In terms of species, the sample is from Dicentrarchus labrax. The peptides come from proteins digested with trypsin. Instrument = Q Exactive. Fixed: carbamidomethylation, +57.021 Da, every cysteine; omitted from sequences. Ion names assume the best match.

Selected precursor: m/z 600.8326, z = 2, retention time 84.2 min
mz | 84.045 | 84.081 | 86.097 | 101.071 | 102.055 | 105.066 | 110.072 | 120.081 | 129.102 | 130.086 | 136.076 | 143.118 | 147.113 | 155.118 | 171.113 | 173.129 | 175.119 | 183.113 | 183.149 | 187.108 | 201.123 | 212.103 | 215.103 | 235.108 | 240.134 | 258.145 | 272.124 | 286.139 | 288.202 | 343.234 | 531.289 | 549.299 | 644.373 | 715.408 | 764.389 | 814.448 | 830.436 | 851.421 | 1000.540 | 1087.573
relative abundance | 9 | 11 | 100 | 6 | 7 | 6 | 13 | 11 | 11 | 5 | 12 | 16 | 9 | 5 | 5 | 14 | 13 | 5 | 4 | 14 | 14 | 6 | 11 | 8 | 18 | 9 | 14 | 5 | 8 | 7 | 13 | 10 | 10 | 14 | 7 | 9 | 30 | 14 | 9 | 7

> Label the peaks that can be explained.
175.119 = y1 | 288.202 = y2 | 531.289 = y4 | 644.373 = y5 | 715.408 = y6 | 830.436 = y7 | 1000.540 = y9 | 1087.573 = y10 | 201.123 = b2 | 258.145 = b3 | 183.113 = b2-18 | 240.134 = b3-18 | 173.129 = a2 | 143.118 = int GI-28 | 171.113 = int GI | 286.139 = int GID | 84.045 = imm E-18 | 86.097 = imm L/I | 102.055 = imm E

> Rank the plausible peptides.
1) LSGIDAINEIR (confidence 99%)

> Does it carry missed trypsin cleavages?
None present.

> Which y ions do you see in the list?
y1, y2, y4, y5, y6, y7, y9 and y10.